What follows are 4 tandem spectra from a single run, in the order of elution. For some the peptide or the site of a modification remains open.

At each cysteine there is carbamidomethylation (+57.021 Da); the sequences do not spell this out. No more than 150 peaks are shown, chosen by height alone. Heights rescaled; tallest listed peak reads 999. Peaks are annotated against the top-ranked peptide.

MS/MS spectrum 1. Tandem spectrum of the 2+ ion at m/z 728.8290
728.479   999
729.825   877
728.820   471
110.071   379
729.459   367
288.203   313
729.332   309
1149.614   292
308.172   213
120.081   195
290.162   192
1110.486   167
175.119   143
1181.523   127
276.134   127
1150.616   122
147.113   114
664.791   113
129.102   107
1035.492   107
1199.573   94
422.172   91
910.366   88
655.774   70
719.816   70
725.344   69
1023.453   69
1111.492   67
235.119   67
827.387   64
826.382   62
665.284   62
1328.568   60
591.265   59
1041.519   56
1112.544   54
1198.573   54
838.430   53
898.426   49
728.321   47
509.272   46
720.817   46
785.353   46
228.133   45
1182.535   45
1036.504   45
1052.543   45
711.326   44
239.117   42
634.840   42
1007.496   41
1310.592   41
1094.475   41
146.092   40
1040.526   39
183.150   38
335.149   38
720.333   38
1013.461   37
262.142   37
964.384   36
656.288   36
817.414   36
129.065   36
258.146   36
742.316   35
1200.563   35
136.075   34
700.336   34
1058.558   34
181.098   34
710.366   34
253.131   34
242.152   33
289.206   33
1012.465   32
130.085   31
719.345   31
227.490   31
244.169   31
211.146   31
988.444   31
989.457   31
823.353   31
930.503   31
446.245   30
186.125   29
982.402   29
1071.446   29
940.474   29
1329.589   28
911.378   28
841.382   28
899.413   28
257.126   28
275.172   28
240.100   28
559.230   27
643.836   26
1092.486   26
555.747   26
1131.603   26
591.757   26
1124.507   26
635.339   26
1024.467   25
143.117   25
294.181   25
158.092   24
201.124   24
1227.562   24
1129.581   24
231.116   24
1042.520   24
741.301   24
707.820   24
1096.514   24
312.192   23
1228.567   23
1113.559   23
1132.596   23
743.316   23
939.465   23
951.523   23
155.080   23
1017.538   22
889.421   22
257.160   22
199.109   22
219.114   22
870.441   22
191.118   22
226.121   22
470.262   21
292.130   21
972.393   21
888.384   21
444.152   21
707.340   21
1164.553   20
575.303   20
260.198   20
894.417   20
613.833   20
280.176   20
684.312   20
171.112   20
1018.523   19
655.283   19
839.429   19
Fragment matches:
mz,ion
147.113,y1
262.142,y2
422.172,y3
559.230,y4
823.353,y6
910.366,y7
1023.453,y8
1110.486,y9
555.747,y9^2
1181.523,y10
591.265,y10^2
1328.568,y11
664.791,y11^2
129.065,b2
276.134,b3
785.353,b8
898.426,b9
1035.492,b10
655.774,b12^2
129.102,y1-H2O
130.085,y1-NH3
655.283,y5-NH3
1092.486,y9-H2O
1310.592,y11-H2O
656.288,y11-NH3^2
1007.496,a10
719.816,parent-H2O^2
110.071,Imm-H
120.081,Imm-F
911.378,y7+i
1036.504,b10+i
1111.492,y9+i
1182.535,y10+i
Ranked matches:
1. GAFASLSELHCDK, carrying a sodium ion in place of a proton (+21.982 Da) at an undetermined site (confidence 0.90)

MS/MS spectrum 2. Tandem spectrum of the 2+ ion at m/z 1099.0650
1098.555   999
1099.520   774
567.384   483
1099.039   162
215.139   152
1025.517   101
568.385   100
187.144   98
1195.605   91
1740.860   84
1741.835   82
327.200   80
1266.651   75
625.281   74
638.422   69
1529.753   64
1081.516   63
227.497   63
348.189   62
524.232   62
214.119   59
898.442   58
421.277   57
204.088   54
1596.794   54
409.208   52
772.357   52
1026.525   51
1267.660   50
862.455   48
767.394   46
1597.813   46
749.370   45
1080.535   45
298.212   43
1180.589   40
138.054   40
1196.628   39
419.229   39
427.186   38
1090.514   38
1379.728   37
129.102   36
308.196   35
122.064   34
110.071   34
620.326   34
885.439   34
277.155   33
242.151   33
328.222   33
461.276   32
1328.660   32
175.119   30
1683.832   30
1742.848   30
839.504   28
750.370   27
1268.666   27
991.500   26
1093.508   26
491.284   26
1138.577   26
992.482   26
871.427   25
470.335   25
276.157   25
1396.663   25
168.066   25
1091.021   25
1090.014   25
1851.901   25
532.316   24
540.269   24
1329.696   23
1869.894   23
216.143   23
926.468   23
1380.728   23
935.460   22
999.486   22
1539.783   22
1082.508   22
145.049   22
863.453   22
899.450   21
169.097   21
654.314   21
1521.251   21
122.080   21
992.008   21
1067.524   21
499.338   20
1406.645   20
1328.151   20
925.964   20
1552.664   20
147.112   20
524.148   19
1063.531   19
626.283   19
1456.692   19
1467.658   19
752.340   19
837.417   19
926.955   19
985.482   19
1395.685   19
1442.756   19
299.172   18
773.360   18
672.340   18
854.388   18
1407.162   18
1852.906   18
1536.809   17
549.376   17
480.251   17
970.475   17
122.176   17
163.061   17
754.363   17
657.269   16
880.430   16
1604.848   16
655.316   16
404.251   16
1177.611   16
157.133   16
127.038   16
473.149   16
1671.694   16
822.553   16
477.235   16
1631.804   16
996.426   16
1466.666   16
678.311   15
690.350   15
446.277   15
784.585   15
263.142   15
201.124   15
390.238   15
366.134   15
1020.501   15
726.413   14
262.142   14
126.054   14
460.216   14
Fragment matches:
mz,ion
147.112,y1
276.157,y2
404.251,y3
491.284,y4
620.326,y5
749.370,y6
862.455,y7
1025.517,y8
1138.577,y9
1195.605,y10
1266.651,y11
1379.728,y12
1539.783,y13
1596.794,y14
1683.832,y15
1740.860,y16
991.500,y18^2
215.139,b2
328.222,b3
129.102,y1-H2O
1177.611,y10-H2O
1851.901,y17-NH3
925.964,y17-H2O^2
187.144,a2
242.151,internal-LAG
299.172,internal-LQG
390.238,internal-IYL
216.143,b2+i
750.370,y6+i
863.453,y7+i
926.468,y17-H2O^2+i
992.008,y18^2+i
1026.525,y8+i
1267.660,y11+i
1268.666,y11+2i
1380.728,y12+i
1852.906,y17-NH3+i
Ranked matches:
1. TLLQGSGCLAGIYLEESKEK picked at isotope +1 (confidence 0.98)
Modifications: only the fixed ones; Chemical formula: C95H158N24O33S

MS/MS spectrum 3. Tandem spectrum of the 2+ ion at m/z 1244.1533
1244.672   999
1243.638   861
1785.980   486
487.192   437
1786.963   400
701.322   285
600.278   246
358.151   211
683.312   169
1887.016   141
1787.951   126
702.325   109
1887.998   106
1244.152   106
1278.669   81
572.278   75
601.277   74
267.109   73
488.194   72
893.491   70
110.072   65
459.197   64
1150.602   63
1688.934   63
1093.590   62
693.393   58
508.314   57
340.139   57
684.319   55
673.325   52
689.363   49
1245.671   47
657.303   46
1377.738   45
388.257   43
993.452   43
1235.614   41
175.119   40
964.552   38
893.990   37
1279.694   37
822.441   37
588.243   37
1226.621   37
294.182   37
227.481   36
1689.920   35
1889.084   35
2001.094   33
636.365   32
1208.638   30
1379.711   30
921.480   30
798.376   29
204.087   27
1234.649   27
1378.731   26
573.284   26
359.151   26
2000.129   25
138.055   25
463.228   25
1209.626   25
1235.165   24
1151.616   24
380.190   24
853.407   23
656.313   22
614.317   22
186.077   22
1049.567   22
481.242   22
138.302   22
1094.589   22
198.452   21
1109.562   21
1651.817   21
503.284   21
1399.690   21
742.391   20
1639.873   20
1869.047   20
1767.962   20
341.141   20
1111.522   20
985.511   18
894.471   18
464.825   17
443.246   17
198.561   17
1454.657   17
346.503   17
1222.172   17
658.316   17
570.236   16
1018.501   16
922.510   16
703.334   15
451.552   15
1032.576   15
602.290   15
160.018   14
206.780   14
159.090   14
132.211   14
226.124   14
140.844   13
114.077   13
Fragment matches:
mz,ion
294.182,y2
508.314,y4
636.365,y6
693.393,y7
822.441,y8
1049.567,y10
1150.602,y11
1278.669,y12
1377.738,y13
689.363,y13^2
1688.934,y16
1785.980,y17
893.491,y17^2
1887.016,y18
2000.129,y19
358.151,b3
487.192,b4
600.278,b5
701.322,b6
798.376,b7
1109.562,b10
1208.638,b11
1767.962,y17-H2O
340.139,b3-H2O
683.312,b6-H2O
459.197,a4
1234.649,parent-H2O^2
267.109,internal-HE
380.190,internal-HEI
481.242,internal-HEIT
110.072,Imm-H
341.141,b3-H2O+i
359.151,b3+i
488.194,b4+i
601.277,b5+i
684.319,b6-H2O+i
702.325,b6+i
703.334,b6+2i
893.990,y17^2+i
1378.731,y13+i
Ranked matches:
1. GYHEITPPTLVQTQVEGGATLFK picked at isotope +1 (confidence 0.99)
Modifications: none; Chemical formula: C113H176N28O35

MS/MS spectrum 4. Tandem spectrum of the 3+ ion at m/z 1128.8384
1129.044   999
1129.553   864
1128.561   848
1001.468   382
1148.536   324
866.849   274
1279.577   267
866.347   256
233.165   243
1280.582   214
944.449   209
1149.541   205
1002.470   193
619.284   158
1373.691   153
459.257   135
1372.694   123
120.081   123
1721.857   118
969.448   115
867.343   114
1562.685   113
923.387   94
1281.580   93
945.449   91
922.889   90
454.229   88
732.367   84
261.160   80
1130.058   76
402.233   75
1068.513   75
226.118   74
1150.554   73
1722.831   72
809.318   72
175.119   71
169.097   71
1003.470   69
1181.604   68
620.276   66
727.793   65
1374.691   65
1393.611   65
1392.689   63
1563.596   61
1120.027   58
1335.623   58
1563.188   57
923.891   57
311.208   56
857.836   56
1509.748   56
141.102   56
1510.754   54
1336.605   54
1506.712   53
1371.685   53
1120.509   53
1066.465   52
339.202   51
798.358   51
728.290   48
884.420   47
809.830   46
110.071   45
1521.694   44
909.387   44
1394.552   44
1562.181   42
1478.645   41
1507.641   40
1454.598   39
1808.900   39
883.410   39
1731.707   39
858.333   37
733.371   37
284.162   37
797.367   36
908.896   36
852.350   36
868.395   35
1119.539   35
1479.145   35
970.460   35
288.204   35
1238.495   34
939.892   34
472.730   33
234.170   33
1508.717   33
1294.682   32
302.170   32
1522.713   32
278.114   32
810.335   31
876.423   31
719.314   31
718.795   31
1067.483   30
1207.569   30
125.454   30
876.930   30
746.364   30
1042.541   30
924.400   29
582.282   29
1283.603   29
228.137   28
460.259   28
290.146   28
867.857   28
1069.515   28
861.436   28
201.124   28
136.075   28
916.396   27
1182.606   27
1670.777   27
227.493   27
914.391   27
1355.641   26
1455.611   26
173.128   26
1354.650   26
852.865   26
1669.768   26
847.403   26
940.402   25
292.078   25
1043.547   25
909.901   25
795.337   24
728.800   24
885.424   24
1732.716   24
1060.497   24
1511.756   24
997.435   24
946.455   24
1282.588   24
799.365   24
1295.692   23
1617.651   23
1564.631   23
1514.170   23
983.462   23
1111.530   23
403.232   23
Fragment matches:
mz,ion
402.233,y4
459.257,y5
619.284,y6
732.367,y7
847.403,y8
944.449,y9
472.730,y9^2
1001.468,y10
1148.536,y11
1279.577,y12
1506.712,y14
1669.768,y15
1562.181,y29^2
261.160,b2
983.462,y10-H2O
1454.598,b26-NH3^2
233.165,a2
226.118,internal-PAG
339.202,internal-PAGL
454.229,internal-PAGLD
110.071,Imm-H
120.081,Imm-F
136.075,Imm-Y
234.170,a2+i
460.259,y5+i
733.371,y7+i
945.449,y9+i
946.455,y9+2i
1002.470,y10+i
1003.470,y10+2i
1149.541,y11+i
1150.554,y11+2i
1280.582,y12+i
1281.580,y12+2i
1282.588,y12+3i
1562.685,y29^2+i
1563.188,y29^2+2i
1670.777,y15+i
Ranked matches:
1. LFPAGLDQTDMHGDSEYNIMFGPDICGPGTK picked at isotope +1 (confidence 0.75)
2. LFPAGLDQ[Deamidated]TDMHGDSEYNIMFGPDICGPGTK (confidence 0.10)
Deamidation and a 13C precursor both add about 1 Da.

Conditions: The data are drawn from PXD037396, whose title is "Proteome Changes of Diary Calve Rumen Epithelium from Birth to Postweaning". Sample from Bos taurus. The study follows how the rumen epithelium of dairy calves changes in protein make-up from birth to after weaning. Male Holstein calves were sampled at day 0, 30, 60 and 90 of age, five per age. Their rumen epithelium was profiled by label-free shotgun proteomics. Recorded for this sample: strain: Holstein; material: rumen epithelium. Protein digestion was performed with trypsin. Run on Q Exactive HF, fragmented with HCD.